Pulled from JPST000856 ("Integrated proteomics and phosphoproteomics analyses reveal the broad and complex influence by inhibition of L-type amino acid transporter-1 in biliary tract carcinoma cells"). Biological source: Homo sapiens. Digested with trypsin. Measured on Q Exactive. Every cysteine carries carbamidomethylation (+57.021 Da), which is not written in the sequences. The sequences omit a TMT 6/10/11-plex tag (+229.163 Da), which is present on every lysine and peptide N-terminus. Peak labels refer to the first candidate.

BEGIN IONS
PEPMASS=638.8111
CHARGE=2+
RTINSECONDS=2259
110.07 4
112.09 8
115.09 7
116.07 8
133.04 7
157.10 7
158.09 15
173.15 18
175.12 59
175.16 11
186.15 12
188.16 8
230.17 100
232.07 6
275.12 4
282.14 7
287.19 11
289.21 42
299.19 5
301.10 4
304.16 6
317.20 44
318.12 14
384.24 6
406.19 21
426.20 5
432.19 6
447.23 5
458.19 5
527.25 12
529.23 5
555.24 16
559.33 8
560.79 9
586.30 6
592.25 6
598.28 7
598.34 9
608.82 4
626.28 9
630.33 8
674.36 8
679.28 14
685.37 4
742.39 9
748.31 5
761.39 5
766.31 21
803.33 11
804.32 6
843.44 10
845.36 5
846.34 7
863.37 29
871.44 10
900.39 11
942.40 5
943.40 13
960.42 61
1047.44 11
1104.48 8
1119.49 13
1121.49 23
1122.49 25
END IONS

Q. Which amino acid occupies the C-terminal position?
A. R (arginine).

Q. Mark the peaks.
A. 175.12 -> y1 +R; 406.19 -> y3 +AC; 592.25 -> y5 +GE; 679.28 -> y6 +S; 766.31 -> y7 +S; 863.37 -> y8 +P; 432.19 -> y8 2+; 960.42 -> y9 +P; 317.20 -> b1 +S; 598.34 -> b4 +PPS; 685.37 -> b5 +S; 742.39 -> b6 +G; 871.44 -> b7 +E; 158.09 -> y1-NH3; 318.12 -> y2-NH3; 748.31 -> y7-H2O; 845.36 -> y8-H2O; 846.34 -> y8-NH3; 943.40 -> y9-NH3; 289.21 -> a1; 843.44 -> a7; 232.07 -> int(AC); 282.14 -> int(PPS); 426.20 -> int(PPSSG); 458.19 -> int(PSSGE); 529.23 -> int(PSSGEA); 555.24 -> int(PPSSGE); 112.09 -> immonium R-NH3; 133.04 -> immonium C(cam); 230.17 -> intact tag

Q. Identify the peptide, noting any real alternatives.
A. SPPSSGEACR (confident)

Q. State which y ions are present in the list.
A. y1, y3, y5, y6, y7, y8 and y9.

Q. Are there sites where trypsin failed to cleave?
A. Zero.

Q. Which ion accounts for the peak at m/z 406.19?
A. That's y3 at m/z 406.19, in other words the last 3 residues (ACR), charge 1+.